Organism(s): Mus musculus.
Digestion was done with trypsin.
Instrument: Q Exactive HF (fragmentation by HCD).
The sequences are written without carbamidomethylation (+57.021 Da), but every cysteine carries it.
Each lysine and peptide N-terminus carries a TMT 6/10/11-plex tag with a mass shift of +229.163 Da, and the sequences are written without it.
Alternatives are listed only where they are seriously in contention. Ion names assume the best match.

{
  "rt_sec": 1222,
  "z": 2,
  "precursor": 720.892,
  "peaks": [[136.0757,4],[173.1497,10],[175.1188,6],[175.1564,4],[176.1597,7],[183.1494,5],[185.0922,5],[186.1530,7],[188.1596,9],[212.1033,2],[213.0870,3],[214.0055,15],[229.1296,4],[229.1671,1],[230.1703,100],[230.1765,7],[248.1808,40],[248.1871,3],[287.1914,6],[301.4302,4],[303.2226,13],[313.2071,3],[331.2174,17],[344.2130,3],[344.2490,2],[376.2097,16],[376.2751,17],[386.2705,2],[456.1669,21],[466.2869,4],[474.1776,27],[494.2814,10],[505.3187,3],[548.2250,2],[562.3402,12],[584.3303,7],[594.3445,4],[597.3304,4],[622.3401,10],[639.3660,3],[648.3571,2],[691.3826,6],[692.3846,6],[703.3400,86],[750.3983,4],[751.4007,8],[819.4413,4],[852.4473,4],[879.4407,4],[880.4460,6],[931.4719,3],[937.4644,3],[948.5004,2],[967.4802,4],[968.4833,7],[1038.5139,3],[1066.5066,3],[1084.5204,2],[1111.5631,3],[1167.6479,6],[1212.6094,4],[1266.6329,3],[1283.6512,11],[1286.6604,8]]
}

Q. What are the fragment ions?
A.
- y1 +K, 376.2751
- y2 +E, 505.3187
- y3 +G, 562.3402
- y4 +E, 691.3826
- y5 +Q, 819.4413
- b1 +T, 331.2174
- b2 +Y, 494.2814
- b3 +Q, 622.3401
- b4 +Q, 750.3983
- b5 +E, 879.4407
- a1, 303.2226
- a2, 466.2869
- a3, 594.3445
- immonium Y, 136.0757
- intact tag, 230.1703

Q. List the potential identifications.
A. TYQQEGEK 99%

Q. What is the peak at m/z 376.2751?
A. m/z 376.2751 is identified as y1, representing the last residue (K), charge 1+.

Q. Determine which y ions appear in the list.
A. y1, y2, y3, y4 and y5.